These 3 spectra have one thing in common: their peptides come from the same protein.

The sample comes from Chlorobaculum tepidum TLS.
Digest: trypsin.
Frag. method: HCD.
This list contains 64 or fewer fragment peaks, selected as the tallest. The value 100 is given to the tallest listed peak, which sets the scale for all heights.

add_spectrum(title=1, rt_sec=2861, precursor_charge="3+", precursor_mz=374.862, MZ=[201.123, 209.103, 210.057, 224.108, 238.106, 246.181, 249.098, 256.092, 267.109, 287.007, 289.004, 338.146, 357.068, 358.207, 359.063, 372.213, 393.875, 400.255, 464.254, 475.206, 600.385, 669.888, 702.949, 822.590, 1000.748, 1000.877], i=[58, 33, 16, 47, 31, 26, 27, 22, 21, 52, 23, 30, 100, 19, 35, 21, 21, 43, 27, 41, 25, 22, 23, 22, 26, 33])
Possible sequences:
- AHEHALAM(+15.99)VK (99%)
What each peak is: 209.103 [b2], 238.106 [b4²⁺], 246.181 [y2], 338.146 [b3], 400.255 [y4-CH4SO], 464.254 [y4], 475.206 [b4]

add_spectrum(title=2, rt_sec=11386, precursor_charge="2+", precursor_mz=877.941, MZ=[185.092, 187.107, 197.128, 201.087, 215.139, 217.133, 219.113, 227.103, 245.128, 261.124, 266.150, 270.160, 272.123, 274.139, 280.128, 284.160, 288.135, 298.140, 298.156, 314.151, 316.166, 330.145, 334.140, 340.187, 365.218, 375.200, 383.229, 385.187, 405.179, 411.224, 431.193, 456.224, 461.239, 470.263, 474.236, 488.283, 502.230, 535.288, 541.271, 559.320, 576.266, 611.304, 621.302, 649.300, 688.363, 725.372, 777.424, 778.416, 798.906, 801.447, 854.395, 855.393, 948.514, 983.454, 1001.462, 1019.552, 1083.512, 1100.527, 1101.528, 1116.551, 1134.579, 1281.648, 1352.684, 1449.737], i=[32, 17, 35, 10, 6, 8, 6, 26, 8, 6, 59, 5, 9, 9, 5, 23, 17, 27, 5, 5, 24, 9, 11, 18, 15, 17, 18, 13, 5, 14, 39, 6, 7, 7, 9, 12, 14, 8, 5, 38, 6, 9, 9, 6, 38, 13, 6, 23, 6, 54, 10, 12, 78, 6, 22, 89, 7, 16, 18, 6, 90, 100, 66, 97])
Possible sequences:
- ASFPAFDAFLEALAER (99%)
What each peak is: 201.087 [int(EA)], 217.133 [int(FP-CO)], 219.113 [int(AF)], 245.128 [int(FP)], 288.135 [b3-H2O], 316.166 [int(FPA)], 334.140 [int(AFD)], 375.200 [y3], 385.187 [b4-H2O], 405.179 [int(AFDA)], 431.193 [int(PAFD)], 456.224 [b5-H2O], 461.239 [int(AFLE)], 474.236 [b5], 488.283 [y4], 502.230 [int(PAFDA)], 559.320 [y5], 621.302 [b6], 649.300 [int(PAFDAF)], 688.363 [y6], 725.372 [y13²⁺], 798.906 [y14²⁺], 801.447 [y7], 948.514 [y8], 1019.552 [y9], 1134.579 [y10], 1281.648 [y11], 1352.684 [y12], 1449.737 [y13]

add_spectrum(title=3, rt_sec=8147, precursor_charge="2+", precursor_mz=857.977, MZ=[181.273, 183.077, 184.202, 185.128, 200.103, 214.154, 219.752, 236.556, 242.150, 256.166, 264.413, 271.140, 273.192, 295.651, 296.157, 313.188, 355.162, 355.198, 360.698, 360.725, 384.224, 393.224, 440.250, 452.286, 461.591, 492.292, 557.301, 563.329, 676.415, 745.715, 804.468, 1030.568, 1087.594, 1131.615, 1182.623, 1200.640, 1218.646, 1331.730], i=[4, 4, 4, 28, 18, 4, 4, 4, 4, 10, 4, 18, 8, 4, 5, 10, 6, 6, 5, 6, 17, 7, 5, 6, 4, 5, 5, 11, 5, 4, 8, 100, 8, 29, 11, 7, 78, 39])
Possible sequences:
- IAAQLSTPEQIAVFAR (99%)
What each peak is: 185.128 [b2], 200.103 [int(AQ)], 214.154 [int(QL-CO)], 242.150 [int(QL)], 256.166 [b3], 271.140 [int(AAQ)], 313.188 [int(AQL)], 355.162 [int(PEQ)], 384.224 [b4], 393.224 [y3], 492.292 [y4], 557.301 [y10-H2O²⁺], 563.329 [y5], 676.415 [y6], 804.468 [y7], 1030.568 [y9], 1131.615 [y10], 1200.640 [y11-H2O], 1218.646 [y11], 1331.730 [y12]

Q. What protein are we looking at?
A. CobN protein, putative (CT0418, Q8KFA9).

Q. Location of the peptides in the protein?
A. IAAQLSTPEQIAVFAR (39-54), ASFPAFDAFLEALAER (71-86), AHEHALAMVK (768-777).

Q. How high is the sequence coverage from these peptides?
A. covered=42; length=1259 residues; coverage=3%